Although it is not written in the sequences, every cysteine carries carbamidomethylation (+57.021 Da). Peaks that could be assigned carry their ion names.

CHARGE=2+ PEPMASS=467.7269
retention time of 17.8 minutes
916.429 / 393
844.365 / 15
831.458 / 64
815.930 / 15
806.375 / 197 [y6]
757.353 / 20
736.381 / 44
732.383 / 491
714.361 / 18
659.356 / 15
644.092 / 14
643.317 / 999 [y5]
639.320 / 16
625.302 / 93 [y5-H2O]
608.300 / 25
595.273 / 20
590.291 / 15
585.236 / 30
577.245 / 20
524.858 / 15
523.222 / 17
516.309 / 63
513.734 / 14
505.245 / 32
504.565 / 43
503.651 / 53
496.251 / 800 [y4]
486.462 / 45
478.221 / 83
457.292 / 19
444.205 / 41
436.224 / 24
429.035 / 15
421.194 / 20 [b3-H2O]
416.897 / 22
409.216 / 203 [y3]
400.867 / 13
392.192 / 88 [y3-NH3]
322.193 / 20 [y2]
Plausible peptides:
  QYFSSFR (99%)
Error: +5.1 ppm
Matched intensity: 59%
Backbone bonds with an ion: 5 of 6
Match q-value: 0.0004
Precursor neutral mass: 933.439 Da
Residues the ladder does not order: F6-R7

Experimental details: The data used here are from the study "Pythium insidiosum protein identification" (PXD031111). Species sampled: Pythium sp. PV So7. Enzyme used for proteolysis: trypsin. MS used: Bruker Daltonics micrOTOF series.